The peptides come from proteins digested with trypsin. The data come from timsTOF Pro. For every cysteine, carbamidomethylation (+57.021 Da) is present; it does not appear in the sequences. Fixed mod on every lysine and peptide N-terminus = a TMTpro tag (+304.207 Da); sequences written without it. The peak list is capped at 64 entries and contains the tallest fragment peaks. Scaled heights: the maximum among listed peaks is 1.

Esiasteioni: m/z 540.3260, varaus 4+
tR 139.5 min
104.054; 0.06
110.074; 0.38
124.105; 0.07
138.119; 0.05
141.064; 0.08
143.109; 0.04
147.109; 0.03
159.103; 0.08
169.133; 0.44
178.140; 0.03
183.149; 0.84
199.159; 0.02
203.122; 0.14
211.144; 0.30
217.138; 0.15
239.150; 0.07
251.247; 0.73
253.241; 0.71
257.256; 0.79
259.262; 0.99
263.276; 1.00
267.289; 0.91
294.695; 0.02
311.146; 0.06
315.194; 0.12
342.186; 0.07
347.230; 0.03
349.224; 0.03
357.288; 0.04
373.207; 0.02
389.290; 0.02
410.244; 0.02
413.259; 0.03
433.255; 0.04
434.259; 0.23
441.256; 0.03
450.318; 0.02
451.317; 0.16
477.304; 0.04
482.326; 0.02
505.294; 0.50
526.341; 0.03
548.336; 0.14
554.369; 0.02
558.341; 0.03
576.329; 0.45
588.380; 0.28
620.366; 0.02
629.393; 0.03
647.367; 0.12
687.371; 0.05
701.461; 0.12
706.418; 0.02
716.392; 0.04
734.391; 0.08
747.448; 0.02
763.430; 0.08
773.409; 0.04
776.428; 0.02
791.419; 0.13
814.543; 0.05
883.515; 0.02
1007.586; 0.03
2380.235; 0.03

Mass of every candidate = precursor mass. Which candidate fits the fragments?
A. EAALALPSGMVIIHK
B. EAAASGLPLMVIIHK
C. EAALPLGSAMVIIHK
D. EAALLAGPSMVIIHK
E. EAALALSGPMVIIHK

(B)
Matched ions (b and y): 8 for A, 11 for B, 9 for C, 9 for D and 8 for E.

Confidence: very high, 99%
Marked peaks: b2 (505.29), b3 (576.33), H immonium (110.07), y2 (588.38), b1 (434.26), y1 (451.32), a3 (548.34), b6 (791.42), b4 (647.37), y3 (701.46), a6 (763.43), b5 (734.39), int. PLM (342.19), M immonium (104.05), y4 (814.54), b6-H2O (773.41), b5-H2O (716.39), a2 (477.30), y2++ (294.70)